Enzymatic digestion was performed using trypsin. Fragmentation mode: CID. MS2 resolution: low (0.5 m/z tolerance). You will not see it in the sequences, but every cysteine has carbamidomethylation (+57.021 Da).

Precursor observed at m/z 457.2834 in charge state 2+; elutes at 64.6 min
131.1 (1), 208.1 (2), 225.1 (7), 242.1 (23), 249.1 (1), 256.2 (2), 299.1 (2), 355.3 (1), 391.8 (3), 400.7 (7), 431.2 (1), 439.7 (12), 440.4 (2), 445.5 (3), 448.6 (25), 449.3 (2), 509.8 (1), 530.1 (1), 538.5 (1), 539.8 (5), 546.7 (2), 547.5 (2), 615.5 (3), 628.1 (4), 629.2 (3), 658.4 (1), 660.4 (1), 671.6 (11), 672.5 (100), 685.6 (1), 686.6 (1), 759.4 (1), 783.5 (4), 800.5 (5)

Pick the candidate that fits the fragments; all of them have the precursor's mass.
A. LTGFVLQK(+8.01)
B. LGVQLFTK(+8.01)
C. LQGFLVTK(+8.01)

C

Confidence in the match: very strong
Peak annotations:
672.5	y6
448.6	parent-H2O^2
242.1	b2
225.1	b2-NH3
400.7	y7^2
800.5	y7
783.5	y7-NH3
391.8	y7-H2O^2
615.5	y5
256.2	y2
355.3	y3
658.4	b6
759.4	b7